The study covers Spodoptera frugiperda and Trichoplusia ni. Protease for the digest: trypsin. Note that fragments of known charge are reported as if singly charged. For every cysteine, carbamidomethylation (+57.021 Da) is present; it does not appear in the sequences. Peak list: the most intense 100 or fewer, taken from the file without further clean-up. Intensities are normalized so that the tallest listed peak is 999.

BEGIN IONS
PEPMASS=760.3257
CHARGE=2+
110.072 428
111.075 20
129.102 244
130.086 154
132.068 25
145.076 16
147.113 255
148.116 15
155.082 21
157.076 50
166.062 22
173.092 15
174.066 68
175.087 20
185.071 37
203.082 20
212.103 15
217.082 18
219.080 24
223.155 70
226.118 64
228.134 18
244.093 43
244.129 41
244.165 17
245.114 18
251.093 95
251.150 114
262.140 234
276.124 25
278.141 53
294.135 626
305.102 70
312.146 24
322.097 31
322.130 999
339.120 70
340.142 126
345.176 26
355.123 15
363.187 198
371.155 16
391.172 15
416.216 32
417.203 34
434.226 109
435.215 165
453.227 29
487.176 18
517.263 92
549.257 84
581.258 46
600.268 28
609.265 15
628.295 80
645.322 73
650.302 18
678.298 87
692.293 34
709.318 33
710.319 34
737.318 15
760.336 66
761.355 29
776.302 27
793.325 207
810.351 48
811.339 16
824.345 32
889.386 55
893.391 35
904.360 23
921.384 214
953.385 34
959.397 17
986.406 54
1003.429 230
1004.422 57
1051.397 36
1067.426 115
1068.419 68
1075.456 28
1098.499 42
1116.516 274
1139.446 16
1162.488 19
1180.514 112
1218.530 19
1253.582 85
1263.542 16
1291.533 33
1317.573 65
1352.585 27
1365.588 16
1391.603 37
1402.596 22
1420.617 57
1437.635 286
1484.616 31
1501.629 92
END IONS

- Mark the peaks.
  147.113 (y(1)); 262.140 (y(2)); 363.187 (y(3)); 434.226 (y(4)); 581.258 (y(5)); 709.318 (y(6)); 824.345 (y(7)); 953.385 (y(8)); 1067.426 (y(9)); 1180.514 (y(10)); 1317.573 (y(11)); 340.142 (b(2)); 453.227 (b(3)); 811.339 (b(6)); 129.102 (y(1)-H2O); 130.086 (y(1)-NH3); 244.129 (y(2)-H2O); 245.114 (y(2)-NH3); 345.176 (y(3)-H2O); 416.216 (y(4)-H2O); 517.263 (y(5)-CH4SO); 645.322 (y(6)-CH4SO); 692.293 (y(6)-NH3); 889.386 (y(8)-CH4SO); 1003.429 (y(9)-CH4SO); 1116.516 (y(10)-CH4SO); 1253.582 (y(11)-CH4SO); 322.130 (b(2)-H2O); 435.215 (b(3)-H2O); 549.257 (b(4)-H2O); 678.298 (b(5)-H2O); 793.325 (b(6)-H2O); 921.384 (b(7)-H2O); 1139.446 (b(9)-H2O); 175.087 (a(1)); 312.146 (a(2)); 155.082 (int(AT-H2O)); 173.092 (int(AT)); 217.082 (int(TD)); 219.080 (int(M(ox)A)); 223.155 (int(HL-CO)); 228.134 (int(LN)); 244.093 (int(NE)); 251.150 (int(HL)); 487.176 (int(NEDQ)); 110.072 (imm(H)); 111.075 (imm(H) 13C); 148.116 (y(1) 13C)

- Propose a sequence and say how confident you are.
  W(ox)HLNEDQM(ox)ATDK
How sure: 0.90

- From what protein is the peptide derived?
  Transaldolase (LOC118263320, A0A9R0EG24, Spodoptera frugiperda), residues 295 to 306; the same sequence is also encoded elsewhere (other genes: 2).